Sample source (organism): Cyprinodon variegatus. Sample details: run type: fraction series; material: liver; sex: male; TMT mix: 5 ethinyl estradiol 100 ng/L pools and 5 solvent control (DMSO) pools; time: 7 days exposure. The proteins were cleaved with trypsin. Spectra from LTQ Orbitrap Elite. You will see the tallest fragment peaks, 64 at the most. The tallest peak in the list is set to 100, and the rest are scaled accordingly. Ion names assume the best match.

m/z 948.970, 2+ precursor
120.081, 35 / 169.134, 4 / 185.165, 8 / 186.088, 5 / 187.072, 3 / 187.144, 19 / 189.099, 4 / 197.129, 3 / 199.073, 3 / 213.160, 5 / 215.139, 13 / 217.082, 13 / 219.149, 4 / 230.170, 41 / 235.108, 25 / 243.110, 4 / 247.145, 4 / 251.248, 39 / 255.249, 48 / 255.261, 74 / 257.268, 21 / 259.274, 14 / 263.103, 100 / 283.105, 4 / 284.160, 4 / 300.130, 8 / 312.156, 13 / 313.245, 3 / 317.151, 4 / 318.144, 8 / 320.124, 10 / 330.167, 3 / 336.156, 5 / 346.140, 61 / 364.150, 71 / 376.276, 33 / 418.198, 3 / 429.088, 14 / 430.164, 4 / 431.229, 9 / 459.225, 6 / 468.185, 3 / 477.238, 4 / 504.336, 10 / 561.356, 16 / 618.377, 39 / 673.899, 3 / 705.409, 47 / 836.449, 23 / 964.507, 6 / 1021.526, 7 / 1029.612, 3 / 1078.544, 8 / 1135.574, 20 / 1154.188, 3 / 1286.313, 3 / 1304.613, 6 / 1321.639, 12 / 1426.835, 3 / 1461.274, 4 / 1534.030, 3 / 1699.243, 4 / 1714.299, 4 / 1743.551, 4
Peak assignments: 376.276 -> y1; 504.336 -> y2; 561.356 -> y3; 618.377 -> y4; 705.409 -> y5; 836.449 -> y6; 964.507 -> y7; 1021.526 -> y8; 1078.544 -> y9; 1135.574 -> y10; 1321.639 -> y12; 263.103 -> b2; 364.150 -> b3; 477.238 -> b4; 1304.613 -> y12-NH3; 346.140 -> b3-H2O; 459.225 -> b4-H2O; 235.108 -> a2; 336.156 -> a3; 185.165 -> int(LV-CO); 186.088 -> int(GQ); 187.072 -> int(GE); 187.144 -> int(TL-CO); 197.129 -> int(TL-H2O); 199.073 -> int(DT-H2O); 213.160 -> int(LV); 215.139 -> int(TL); 217.082 -> int(DT); 243.110 -> int(GGQ); 300.130 -> int(GGGQ); 312.156 -> int(DTL-H2O); 330.167 -> int(DTL); 120.081 -> imm. F; 230.170 -> tag ion
Proposed peptides: {"FDTLVGEGGGQMSGGQK(tmt)": "99%"}
Molecular formula: C77[13C]4H130N21[15N]O28S
Calculated mass: 1895.9250 Da
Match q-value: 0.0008
Precursor neutral mass: 1895.925 Da
Order not fixed by the main ion series: F1-D2, G6-E7